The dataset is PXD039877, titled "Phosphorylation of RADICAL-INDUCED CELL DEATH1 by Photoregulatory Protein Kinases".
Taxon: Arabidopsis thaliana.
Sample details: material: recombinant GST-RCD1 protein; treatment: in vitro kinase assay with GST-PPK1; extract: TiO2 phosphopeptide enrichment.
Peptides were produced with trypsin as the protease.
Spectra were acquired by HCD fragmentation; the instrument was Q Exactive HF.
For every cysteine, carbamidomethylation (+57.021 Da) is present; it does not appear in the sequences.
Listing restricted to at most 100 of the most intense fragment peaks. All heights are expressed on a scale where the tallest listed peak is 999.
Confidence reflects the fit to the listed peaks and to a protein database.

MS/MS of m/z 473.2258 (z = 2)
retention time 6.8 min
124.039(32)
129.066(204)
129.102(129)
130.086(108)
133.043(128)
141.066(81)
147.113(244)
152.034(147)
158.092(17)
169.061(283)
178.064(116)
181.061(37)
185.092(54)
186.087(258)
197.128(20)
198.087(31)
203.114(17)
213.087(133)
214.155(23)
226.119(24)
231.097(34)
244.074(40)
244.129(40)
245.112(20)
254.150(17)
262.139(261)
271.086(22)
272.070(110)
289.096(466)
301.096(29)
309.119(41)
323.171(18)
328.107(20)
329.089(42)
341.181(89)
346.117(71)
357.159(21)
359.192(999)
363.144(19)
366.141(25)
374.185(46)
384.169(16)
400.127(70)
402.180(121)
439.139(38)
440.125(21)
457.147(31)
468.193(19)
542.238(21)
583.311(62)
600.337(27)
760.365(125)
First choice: GQCQIPDK (prob. 0.99)
Chemical formula: C38H64N12O14S
Calculated monoisotopic mass: 944.4386 Da
Mass error: -1.6 ppm
Intensity explained: 74%
Cleavages seen: 5 of 7
Measured neutral mass: 944.437 Da
Termini: one end was not made by the enzyme
Order not shown by the fragments: G1-Q2, Q4-I5
Marked peaks: 147.11 y1; 262.14 y2; 359.19 y3; 600.34 y5; 760.37 y6; 186.09 b2; 346.12 b3; 129.10 y1-H2O; 130.09 y1-NH3; 244.13 y2-H2O; 245.11 y2-NH3; 341.18 y3-H2O; 583.31 y5-NH3; 169.06 b2-NH3; 328.11 b3-H2O; 329.09 b3-NH3; 457.15 b4-NH3; 158.09 a2; 185.09 internal PD-CO; 213.09 internal PD; 289.10 internal QC; 402.18 internal CQI; 133.04 imm. C(cam)